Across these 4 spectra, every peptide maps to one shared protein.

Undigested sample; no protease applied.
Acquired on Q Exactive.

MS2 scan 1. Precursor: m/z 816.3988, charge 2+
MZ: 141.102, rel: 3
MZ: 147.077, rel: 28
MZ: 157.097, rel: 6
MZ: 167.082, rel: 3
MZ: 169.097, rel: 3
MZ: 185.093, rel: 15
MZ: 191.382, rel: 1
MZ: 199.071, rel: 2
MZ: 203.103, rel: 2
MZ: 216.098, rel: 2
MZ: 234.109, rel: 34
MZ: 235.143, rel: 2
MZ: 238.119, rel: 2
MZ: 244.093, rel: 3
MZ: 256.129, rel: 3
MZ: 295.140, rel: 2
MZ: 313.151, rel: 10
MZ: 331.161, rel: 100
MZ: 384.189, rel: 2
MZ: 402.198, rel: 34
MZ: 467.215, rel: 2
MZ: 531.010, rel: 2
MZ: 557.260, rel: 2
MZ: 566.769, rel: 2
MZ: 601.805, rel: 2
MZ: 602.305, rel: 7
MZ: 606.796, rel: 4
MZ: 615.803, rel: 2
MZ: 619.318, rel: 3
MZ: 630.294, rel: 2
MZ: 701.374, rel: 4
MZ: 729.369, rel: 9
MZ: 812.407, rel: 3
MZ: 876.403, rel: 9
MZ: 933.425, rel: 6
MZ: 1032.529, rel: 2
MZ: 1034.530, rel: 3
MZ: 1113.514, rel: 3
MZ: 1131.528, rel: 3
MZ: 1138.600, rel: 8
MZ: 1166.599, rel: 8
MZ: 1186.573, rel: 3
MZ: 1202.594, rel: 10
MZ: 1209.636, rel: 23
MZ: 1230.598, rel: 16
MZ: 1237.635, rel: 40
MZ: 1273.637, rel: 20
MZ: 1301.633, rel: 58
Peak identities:
147.077: y1
234.109: y2
331.161: y3
402.198: y4
630.294: b6
729.369: b7
876.403: b8
933.425: b9
467.215: b9++
1131.528: b11
1230.598: b12
615.803: b12++
1301.633: b13
216.098: y2-H2O
313.151: y3-H2O
384.189: y4-H2O
812.407: b8-CH4SO
1113.514: b11-H2O
557.260: b11-H2O++
1166.599: b12-CH4SO
606.796: b12-H2O++
1237.635: b13-CH4SO
602.305: a6
701.374: a7
1202.594: a12
1273.637: a13
141.102: AP-CO internal
157.097: PS-CO internal
167.082: PS-H2O internal
169.097: AP internal
185.093: PS internal
238.119: GPT-H2O internal
256.129: GPT internal
Call: GPDGRFVM(ox)GPTVAPSQ
Chance of being right: 99%

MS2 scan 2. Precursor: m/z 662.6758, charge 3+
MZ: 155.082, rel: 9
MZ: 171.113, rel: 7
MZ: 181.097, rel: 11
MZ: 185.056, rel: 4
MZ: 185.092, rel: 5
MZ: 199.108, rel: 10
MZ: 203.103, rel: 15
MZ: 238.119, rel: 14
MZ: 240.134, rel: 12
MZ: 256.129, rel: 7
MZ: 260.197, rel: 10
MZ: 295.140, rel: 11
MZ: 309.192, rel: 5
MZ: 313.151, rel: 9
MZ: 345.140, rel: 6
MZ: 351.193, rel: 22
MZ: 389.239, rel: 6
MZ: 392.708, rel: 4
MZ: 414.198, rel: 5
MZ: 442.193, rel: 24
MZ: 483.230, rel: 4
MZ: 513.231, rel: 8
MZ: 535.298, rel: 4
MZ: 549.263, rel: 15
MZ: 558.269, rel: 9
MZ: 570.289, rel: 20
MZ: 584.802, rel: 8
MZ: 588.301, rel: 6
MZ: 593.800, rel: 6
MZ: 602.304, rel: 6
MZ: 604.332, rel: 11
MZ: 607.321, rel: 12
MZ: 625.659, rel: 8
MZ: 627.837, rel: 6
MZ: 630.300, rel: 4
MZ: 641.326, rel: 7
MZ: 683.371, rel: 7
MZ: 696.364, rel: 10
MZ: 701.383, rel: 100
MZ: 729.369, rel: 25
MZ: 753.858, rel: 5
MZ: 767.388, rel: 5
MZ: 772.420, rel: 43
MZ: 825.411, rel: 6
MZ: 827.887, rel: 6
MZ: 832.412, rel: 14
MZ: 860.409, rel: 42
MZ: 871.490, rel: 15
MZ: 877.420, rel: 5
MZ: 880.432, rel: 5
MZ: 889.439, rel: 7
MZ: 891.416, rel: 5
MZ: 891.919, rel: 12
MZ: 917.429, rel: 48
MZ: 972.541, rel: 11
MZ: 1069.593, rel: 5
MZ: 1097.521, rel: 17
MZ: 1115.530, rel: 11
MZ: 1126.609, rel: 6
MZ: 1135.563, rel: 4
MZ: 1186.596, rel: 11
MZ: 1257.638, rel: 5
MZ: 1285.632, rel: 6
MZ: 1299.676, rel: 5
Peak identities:
260.197: y2
389.239: y3
604.332: y5
701.383: y6
351.193: y6++
772.420: y7
871.490: y8
972.541: y9
1069.593: y10
535.298: y10++
1126.609: y11
155.082: b2
483.230: b5
630.300: b6
729.369: b7
860.409: b8
917.429: b9
1115.530: b11
558.269: b11++
1285.632: b13
683.371: y6-H2O
1097.521: b11-H2O
549.263: b11-H2O++
602.304: a6
832.412: a8
889.439: a9
1257.638: a13
171.113: VA internal
181.097: PT-H2O internal
185.092: PS internal
199.108: PT internal
238.119: GPT-H2O internal
256.129: GPT internal
295.140: PSQ-H2O internal
313.151: PSQ internal
345.140: SQE internal
442.193: PSQE internal
570.289: PSQEK internal
Call: GPDGRFVMGPTVAPSQEKL
Chance of being right: 99%

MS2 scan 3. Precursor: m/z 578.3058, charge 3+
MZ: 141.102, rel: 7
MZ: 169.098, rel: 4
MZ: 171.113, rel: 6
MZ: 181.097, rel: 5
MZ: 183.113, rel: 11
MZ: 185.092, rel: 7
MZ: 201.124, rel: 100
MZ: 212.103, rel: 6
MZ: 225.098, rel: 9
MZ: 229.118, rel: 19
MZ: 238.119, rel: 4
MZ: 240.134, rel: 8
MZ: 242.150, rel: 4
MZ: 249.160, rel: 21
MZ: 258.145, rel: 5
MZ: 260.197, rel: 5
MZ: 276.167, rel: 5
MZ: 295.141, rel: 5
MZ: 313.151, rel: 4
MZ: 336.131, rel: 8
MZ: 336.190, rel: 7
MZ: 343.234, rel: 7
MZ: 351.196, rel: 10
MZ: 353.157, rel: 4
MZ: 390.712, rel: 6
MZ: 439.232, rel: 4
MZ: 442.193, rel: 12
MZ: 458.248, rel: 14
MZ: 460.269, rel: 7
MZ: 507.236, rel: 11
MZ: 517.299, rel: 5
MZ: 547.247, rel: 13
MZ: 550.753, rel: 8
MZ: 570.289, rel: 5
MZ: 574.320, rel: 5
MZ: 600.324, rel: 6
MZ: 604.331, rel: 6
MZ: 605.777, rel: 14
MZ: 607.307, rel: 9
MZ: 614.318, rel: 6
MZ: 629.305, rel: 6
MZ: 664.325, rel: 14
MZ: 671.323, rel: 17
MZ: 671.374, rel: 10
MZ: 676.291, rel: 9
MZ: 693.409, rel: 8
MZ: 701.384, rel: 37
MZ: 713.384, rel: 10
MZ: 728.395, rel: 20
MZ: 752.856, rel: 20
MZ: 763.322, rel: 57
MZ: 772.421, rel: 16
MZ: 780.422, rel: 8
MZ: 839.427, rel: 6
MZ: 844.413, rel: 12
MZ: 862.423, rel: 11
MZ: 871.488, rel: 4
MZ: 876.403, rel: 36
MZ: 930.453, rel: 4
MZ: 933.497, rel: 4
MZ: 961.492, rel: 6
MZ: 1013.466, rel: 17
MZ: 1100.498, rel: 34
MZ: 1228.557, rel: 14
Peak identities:
260.197: y2
517.299: y4
604.331: y5
701.384: y6
351.196: y6++
772.421: y7
871.488: y8
460.269: b4
607.307: b5
664.325: b6
862.423: b8
961.492: b9
600.324: b6-CH4SO
844.413: b8-H2O
933.497: a9
Call: GRFVM(ox)GPTVAPSQEKL
Chance of being right: 99%

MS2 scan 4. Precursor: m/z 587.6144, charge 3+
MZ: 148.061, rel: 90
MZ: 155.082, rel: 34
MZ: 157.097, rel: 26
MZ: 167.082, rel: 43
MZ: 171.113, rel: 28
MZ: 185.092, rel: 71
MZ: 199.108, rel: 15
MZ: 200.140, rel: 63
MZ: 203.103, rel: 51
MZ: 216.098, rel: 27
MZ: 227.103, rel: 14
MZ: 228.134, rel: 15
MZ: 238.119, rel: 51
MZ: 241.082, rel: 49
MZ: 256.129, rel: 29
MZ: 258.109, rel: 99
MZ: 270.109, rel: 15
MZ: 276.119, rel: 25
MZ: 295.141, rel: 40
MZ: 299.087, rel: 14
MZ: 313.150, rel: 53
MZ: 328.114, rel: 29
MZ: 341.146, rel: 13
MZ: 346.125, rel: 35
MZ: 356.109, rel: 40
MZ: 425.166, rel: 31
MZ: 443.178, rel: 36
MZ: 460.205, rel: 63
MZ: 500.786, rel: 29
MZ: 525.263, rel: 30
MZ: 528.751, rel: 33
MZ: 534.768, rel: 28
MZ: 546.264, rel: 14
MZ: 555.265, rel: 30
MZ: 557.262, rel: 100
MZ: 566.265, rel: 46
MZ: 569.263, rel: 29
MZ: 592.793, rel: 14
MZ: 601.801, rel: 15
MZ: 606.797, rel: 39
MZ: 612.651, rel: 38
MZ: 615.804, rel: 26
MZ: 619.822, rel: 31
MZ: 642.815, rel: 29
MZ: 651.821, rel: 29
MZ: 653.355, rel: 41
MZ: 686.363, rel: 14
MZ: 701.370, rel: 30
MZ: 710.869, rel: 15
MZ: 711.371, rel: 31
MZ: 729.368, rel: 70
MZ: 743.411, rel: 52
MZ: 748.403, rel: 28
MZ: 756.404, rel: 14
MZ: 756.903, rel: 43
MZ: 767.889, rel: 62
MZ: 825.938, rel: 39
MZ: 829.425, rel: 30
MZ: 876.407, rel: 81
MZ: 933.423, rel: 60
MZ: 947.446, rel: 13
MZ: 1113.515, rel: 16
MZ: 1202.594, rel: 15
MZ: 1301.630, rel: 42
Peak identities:
148.061: y1
276.119: y2
460.205: y4
155.082: b2
270.109: b3
729.368: b7
876.407: b8
933.423: b9
566.265: b11++
615.804: b12++
1301.630: b13
258.109: y2-H2O
346.125: y3-NH3
443.178: y4-NH3
1113.515: b11-H2O
557.262: b11-H2O++
606.797: b12-H2O++
701.370: a7
238.119: GPT-H2O internal
256.129: GPT internal
295.141: PSQ-H2O internal
313.150: PSQ internal
Call: GPDGRFVM(ox)GPTVAPSQE
Chance of being right: 98%

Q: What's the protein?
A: Protein turtle homolog A (Igsf9, Q05BQ1, Mus musculus).

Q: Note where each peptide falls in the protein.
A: GPDGRFVMGPTVAPSQ (848-863), GPDGRFVMGPTVAPSQE (848-864), GPDGRFVMGPTVAPSQEKL (848-866), GRFVMGPTVAPSQEKL (851-866).

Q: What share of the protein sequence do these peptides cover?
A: 2% of the sequence (19 out of 1179 residues).